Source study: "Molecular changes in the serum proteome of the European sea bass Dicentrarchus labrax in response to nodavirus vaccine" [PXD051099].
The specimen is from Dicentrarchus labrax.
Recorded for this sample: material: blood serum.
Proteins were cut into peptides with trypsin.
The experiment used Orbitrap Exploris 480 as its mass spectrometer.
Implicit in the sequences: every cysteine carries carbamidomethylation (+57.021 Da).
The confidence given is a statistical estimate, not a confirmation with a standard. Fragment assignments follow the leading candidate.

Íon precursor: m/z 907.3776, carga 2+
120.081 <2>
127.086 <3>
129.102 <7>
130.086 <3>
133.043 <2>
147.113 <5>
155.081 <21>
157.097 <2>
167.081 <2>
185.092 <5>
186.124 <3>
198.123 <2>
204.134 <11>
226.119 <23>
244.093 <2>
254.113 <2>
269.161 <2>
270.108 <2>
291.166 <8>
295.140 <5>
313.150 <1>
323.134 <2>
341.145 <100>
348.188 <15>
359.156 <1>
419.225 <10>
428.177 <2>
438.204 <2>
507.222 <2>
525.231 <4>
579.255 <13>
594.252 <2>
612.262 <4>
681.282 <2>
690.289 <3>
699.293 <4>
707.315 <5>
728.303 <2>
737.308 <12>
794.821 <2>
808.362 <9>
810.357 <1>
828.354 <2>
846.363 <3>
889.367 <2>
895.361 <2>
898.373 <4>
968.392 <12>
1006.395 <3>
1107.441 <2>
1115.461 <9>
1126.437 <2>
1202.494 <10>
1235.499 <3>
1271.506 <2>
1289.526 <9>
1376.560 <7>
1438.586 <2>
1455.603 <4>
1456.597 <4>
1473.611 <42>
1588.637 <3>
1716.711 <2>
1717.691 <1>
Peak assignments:
147.113	y1
204.134	y2
291.166	y3
348.188	y4
419.225	y5
579.255	y6
707.315	y7
808.362	y8
968.392	y9
1115.461	y10
1202.494	y11
1289.526	y12
1376.560	y13
1473.611	y14
737.308	y14++
1588.637	y15
794.821	y15++
155.081	b2
226.119	b3
341.145	b4
525.231	b6
612.262	b7
699.293	b8
846.363	b9
1006.395	b10
1107.441	b11
1235.499	b12
129.102	y1-H2O
130.086	y1-NH3
186.124	y2-H2O
690.289	y7-NH3
1271.506	y12-H2O
1455.603	y14-H2O
728.303	y14-H2O++
323.134	b4-H2O
507.222	b6-H2O
594.252	b7-H2O
681.282	b8-H2O
828.354	b9-H2O
127.086	a2
198.123	a3
313.150	a4
898.373	precursor-H2O++
157.097	internal-PS-CO
167.081	internal-PS-H2O
185.092	internal-PS
244.093	internal-GAD
359.156	internal-PSSS
120.081	imm(F)
133.043	imm(C(cam))
1456.597	y14-H2O 13C
Putative peptide: PGADPSSSFCTQCAGSGK
Probability: 99%
Formula: C72H112N22O29S2; Theoretical neutral mass: 1812.7407 Da; Precursor error: -0.0 ppm; Explained intensity: 94%; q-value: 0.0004; Observed mass: 1812.741 Da; Specificity: one end was not made by the enzyme